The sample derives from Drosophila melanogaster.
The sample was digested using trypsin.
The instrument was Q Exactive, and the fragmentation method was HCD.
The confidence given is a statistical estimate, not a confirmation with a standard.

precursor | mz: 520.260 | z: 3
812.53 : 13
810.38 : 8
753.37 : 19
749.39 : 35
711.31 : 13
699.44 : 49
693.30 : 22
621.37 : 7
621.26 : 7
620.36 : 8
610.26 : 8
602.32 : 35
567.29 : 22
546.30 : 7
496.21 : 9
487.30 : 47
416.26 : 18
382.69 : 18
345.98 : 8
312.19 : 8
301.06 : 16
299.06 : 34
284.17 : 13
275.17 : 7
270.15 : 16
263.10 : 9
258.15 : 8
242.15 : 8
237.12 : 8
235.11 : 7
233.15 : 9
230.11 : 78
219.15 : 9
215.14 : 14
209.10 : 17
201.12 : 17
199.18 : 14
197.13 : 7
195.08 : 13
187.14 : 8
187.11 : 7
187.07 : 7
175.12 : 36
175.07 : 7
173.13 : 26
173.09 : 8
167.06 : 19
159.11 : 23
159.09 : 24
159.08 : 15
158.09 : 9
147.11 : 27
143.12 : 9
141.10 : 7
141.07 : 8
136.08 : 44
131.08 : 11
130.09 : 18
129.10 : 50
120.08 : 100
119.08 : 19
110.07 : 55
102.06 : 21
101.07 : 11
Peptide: HATGEGGTVFDAGLAR
Certainty: very strong
PTMs: none; Chemical formula: C66H103N21O23; Calculated mass: 1557.7536 Da; Share of listed intensity explained: 43%; Protein's organism: Drosophila melanogaster; Neutral mass: 1557.758 Da; Order taken from the database: H1-A2, T3-E5, G13-A15
Ion assignments: y(1) at 175.12 | y(4) at 416.26 | y(5) at 487.30 | y(6) at 602.32 | y(7) at 749.39 | b(2) at 209.10 | b(5) at 496.21 | b(7) at 610.26 | b(8) at 711.31 | b(9) at 810.38 | y(1)-NH3 at 158.09 | b(8)-H2O at 693.30 | int ATG at 230.11 | int AGL at 242.15 | int GTV at 258.15 | imm(E) at 102.06 | imm(H) at 110.07 | imm(F) at 120.08